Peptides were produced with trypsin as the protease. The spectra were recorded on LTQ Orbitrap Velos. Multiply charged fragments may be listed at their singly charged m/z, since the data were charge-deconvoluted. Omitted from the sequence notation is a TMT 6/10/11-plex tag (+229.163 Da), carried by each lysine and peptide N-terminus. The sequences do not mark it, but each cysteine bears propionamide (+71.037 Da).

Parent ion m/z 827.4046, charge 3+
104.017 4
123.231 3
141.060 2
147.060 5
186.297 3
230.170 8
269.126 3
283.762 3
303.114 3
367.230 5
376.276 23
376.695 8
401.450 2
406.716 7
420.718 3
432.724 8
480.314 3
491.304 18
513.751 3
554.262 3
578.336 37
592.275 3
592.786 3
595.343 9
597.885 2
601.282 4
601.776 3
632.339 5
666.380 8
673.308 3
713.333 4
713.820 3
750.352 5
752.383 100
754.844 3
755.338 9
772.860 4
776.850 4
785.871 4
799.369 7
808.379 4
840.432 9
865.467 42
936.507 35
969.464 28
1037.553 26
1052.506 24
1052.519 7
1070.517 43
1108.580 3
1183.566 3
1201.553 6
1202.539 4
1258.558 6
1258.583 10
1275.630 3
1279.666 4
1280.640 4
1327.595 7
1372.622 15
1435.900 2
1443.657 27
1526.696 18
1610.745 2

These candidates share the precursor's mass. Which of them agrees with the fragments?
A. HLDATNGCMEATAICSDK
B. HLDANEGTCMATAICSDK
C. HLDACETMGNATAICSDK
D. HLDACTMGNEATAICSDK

Result: C, HLDACETMGNATAICSDK.

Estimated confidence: firm, 99%
Annotation: intact tag (230.170); int MGN (303.114); b1+ (367.230); y1+ (376.276); y4++ (376.695); b5++ (420.718); b2+ (480.314); y2+ (491.304); y3+ (578.336); b8-H2O++ (592.275); b3+ (595.343); b8++ (601.282); b4+ (666.380); b11-H2O++ (713.333); b11-NH3++ (713.820); y4+ (752.383); b12++ (772.860); b13-H2O++ (799.369); b13++ (808.379); b5+ (840.432); y5+ (865.467); y6+ (936.507); b6+ (969.464); y7+ (1037.553); b7-H2O+ (1052.506); b7+ (1070.517); y8+ (1108.580); b8+ (1201.553); b9+ (1258.583); y10+ (1279.666); b10+ (1372.622); b11+ (1443.657); b12-H2O+ (1526.696)